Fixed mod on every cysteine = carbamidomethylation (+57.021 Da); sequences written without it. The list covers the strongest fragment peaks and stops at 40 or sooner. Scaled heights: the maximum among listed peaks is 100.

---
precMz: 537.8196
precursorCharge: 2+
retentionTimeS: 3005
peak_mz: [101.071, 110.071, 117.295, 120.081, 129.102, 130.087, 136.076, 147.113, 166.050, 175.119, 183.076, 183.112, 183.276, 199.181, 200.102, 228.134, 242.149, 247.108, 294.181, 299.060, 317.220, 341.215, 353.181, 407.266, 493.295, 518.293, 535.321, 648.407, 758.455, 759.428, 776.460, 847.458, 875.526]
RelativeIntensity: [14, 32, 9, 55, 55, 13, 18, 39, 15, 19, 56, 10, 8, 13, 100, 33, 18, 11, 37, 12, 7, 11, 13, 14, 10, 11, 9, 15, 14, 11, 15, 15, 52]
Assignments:
ion	m/z
y1 +K	147.11
y2 +F	294.18
y3 +L	407.27
y4 +Q	535.32
y5 +L	648.41
y6 +Q	776.46
y7 +V	875.53
b2 +AQ	200.10
y1-H2O	129.10
y1-NH3	130.09
y4-NH3	518.29
y6-NH3	759.43
b2-NH3	183.08
internal-QV	228.13
internal-QL	242.15
internal-VQL	341.22
immonium Q	101.07
immonium F	120.08
Likeliest peptide: AQVQLQLFK (confidence 0.99)
PTMs: none; Chemical formula: C50H83N13O13; Mass error: +1.2 ppm; Explained intensity: 73%; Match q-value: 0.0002; Source protein: Structural maintenance of chromosomes protein 1A (SMC1A, Q14683); Residues: 219-227; Species: Homo sapiens; Neutral mass: 1073.625 Da; Order not fixed by the main ion series: A1-Q2

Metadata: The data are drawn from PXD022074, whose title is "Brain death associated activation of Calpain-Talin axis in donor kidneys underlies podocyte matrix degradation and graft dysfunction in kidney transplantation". The material is from Homo sapiens. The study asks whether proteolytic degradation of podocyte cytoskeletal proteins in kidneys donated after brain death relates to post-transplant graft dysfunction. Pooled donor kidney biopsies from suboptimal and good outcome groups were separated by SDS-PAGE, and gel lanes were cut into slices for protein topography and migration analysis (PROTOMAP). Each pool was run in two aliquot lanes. Sample details: run type: fraction series; material: kidney cortex biopsy, pooled; fraction: gel slice 06. Digestion enzyme: trypsin. The mass spectrometer used for acquisition was Q Exactive HF.